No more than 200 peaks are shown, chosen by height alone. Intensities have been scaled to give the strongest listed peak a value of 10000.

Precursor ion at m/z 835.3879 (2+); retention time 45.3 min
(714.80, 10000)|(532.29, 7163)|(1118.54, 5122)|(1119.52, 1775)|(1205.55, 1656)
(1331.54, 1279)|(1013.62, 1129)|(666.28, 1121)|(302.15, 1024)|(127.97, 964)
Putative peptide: GMIYSPNYPDPYPR
Certainty: 90%
Modified residues: none
Chemical formula: C77H108N18O22S
Calculated mass: 1668.7606 Da
Error: +0.4 ppm
Intensity explained: 48%
Bond coverage: 4 of 13
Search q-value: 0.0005
Observed mass: 1668.761 Da
What each peak is:
| m/z | ion |
|---|---|
| 302.15 | b3 |
| 532.29 | y4 |
| 1118.54 | y9 |
| 1205.55 | y10 |

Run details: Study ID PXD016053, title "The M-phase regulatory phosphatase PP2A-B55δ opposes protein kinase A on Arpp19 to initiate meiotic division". The biological material was derived from Xenopus laevis. Digested with trypsin. Source instrument: Q Exactive Plus.